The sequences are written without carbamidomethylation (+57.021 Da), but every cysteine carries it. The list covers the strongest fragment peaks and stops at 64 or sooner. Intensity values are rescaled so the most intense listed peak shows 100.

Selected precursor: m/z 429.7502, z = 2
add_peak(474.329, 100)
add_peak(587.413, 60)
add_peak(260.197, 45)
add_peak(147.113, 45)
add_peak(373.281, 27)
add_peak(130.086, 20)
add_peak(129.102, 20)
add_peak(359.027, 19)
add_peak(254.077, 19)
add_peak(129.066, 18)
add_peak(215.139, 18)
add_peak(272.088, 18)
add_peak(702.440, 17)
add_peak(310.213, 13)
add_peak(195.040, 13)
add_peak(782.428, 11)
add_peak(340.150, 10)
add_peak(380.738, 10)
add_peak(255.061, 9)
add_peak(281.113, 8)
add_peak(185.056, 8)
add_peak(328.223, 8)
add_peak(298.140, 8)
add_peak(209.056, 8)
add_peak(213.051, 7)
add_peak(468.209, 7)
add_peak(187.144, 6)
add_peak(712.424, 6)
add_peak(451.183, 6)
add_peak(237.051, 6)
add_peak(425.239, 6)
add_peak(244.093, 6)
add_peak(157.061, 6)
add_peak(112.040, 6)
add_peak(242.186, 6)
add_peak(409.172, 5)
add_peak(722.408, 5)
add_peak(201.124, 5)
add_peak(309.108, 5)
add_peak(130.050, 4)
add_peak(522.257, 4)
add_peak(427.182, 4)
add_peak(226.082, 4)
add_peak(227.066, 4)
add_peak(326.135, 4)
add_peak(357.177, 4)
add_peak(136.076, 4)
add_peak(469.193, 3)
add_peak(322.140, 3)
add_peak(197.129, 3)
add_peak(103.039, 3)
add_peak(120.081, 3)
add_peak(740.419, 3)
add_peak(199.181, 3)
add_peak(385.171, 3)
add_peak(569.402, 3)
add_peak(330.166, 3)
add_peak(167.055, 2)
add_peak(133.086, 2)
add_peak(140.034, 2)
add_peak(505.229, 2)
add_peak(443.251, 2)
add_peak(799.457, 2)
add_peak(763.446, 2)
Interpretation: [+42.0106]-NDITLLK
ID confidence: 0.80
Runners-up: something else [0.20]
Observed mass: 857.486 Da
Fragment matches: 129.066: a1 | 129.102: y1-18 | 130.086: y1-17 | 147.113: y1 | 157.061: b1 | 187.144: IT-28 internal | 197.129: IT-18 internal | 215.139: IT internal | 242.186: y2-18 | 244.093: a2 | 254.077: b2-18 | 255.061: b2-17 | 260.197: y2 | 272.088: b2 | 310.213: ITL-18 internal | 328.223: ITL internal | 330.166: DIT internal | 357.177: a3 | 373.281: y3 | 385.171: b3 | 443.251: DITL internal | 468.209: b4-18 | 469.193: b4-17 | 474.329: y4 | 569.402: y5-18 | 587.413: y5 | 702.440: y6

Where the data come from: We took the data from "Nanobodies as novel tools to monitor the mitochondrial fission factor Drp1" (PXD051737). Sampled organism(s): Homo sapiens. Experimental condition: strain: HEK293; material: cell lysate pull-down (bound fraction); extract: nanotrap immunoprecipitation. Proteins were subjected to digestion with trypsin. Spectra from Q Exactive HF. Multiply charged fragments may be listed at their singly charged m/z, since the data were charge-deconvoluted.